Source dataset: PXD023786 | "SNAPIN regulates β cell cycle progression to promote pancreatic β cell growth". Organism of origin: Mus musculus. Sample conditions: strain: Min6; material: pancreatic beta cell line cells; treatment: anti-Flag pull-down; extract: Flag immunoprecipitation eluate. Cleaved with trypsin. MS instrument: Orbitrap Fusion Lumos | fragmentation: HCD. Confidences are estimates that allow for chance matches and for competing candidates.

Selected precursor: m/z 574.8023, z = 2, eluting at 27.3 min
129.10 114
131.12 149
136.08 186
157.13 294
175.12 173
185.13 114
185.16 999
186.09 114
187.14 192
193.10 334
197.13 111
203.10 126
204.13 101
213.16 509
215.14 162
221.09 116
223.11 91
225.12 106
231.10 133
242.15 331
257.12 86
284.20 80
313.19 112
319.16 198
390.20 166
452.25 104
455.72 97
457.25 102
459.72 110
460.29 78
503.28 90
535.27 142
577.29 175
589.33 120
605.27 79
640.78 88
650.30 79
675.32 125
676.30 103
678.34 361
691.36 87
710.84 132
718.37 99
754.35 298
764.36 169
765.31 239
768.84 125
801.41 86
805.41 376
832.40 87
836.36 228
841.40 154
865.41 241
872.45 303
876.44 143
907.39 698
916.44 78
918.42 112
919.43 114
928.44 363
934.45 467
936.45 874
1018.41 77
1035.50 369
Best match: LVATNM(ox)IAN(deam)GK (0.99)
Chemical formula: C48H85N13O17S; Calculated monoisotopic mass: 1147.5907 Da; Error: -0.6 ppm; Intensity explained: 34%; Bond coverage: 7 of 10; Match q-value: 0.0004; Source protein: WD repeat-containing protein 11 (Wdr11, Q8K1X1); Protein positions: 1051-1061
Assignments: a2 at 185.16 | y9 at 936.45 | b2 at 213.16 | b9-NH3 at 928.44 | y9-CH4SO at 872.45 | y8 at 865.41 | y3 at 319.16 | y7 at 764.36 | y4 at 390.20 | y1-H2O at 129.10 | y9-H2O++ at 459.72 | y2 at 204.13 | y5 at 503.28 | y8-CH4SO at 801.41 | b3 at 284.20